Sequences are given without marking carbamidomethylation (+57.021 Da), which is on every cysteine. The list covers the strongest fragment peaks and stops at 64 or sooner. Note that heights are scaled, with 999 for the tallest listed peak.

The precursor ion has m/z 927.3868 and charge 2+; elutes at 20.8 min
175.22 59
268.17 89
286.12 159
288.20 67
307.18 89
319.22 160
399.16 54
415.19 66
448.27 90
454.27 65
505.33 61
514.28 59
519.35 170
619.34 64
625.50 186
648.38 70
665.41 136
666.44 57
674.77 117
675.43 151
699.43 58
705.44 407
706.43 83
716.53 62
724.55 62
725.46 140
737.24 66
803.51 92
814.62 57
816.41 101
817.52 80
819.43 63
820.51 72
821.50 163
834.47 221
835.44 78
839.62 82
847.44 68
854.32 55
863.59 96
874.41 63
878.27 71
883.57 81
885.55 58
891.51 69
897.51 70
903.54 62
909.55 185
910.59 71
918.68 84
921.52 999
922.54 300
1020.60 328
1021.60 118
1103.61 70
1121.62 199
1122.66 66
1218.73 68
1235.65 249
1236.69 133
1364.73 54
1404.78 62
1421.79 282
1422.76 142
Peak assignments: 319.22 -> y3, 448.27 -> y4, 519.35 -> y5, 648.38 -> y6, 705.44 -> y7, 921.52 -> y9, 1020.60 -> y10, 1121.62 -> y11, 1235.65 -> y12, 1364.73 -> y13, 1421.79 -> y14, 619.34 -> b6, 903.54 -> y9-H2O, 1103.61 -> y11-H2O, 1218.73 -> y12-NH3, 1404.78 -> y14-NH3, 286.12 -> b3-H2O, 415.19 -> b4-H2O, 816.41 -> b8-H2O or y8-H2O, 834.47 -> y8 or b8, 918.68 -> prec-H2O²⁺, 706.43 -> y7 M+1, 922.54 -> y9 M+1, 1021.60 -> y10 M+1, 1122.66 -> y11 M+1, 1236.69 -> y12 M+1, 1422.76 -> y14 M+1
Best candidate: DSTEGENTVSEGEAEGSR
Match confidence: 0.99
Other contenders: none in contention
Molecular formula: C70H112N22O37; Precursor error: +1.7 ppm; Bonds covered: 11 of 17; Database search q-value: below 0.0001; Observed mass: 1852.759 Da

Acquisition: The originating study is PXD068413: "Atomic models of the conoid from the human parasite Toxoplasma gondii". The sample derives from Toxoplasma gondii. Proteins were subjected to digestion with trypsin. Run on Orbitrap Eclipse. Fragments were measured at unit resolution, so match them within 0.5 m/z.